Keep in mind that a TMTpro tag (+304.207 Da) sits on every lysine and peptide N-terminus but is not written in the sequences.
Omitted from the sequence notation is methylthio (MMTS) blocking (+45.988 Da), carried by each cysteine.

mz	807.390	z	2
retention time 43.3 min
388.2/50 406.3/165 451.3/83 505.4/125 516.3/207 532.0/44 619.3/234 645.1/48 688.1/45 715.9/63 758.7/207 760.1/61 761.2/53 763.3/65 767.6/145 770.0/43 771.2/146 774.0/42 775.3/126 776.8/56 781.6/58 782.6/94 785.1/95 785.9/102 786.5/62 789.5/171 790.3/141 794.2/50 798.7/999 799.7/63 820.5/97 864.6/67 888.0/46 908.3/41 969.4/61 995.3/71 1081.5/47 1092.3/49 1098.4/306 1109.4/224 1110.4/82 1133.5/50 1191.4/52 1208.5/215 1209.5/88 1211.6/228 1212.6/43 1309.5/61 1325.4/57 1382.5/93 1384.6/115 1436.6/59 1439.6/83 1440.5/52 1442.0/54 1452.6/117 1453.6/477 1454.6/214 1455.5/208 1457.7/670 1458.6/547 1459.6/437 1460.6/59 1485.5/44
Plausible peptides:
1. TVNSNCEINNR | firm, 99%
PTMs: only the fixed ones
Molecular formula: C57[13C]7H109N19[15N]2O23S2
Calculated monoisotopic mass: 1612.7622 Da
Bonds covered: 9 of 10
Source protein: Pericentriolar material 1 protein (PCM1, Q15154)
Residues: 577-587
Protein's organism: Homo sapiens
Neutral mass: 1612.765 Da
Order not fixed by the main ion series: none
Explained peaks: 406.3 b1, 505.4 b2, 516.3 y4, 619.3 b3, 798.7 parent-H2O++, 820.5 b5, 908.3 y7, 969.4 b6, 995.3 y8, 1081.5 b7-NH3, 1098.4 b7, 1109.4 y9, 1110.4 y9 M+1, 1191.4 y10-NH3, 1208.5 y10, 1209.5 y10 M+1, 1211.6 b8, 1212.6 b8 M+1, 1439.6 b10, 1440.5 b10 M+1

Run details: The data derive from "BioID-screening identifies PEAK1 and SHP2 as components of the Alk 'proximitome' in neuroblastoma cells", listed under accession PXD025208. The sample material stems from Homo sapiens. Sample conditions: strain: neuroblastoma cell line expressing inducible ALK-BirA*; material: cells; extract: streptavidin pull-down of biotinylated proteins. enzyme=trypsin. Tandem mass spectra were obtained on Orbitrap Fusion Lumos by means of CID fragmentation. Expect fragment mass errors of up to 0.5 m/z.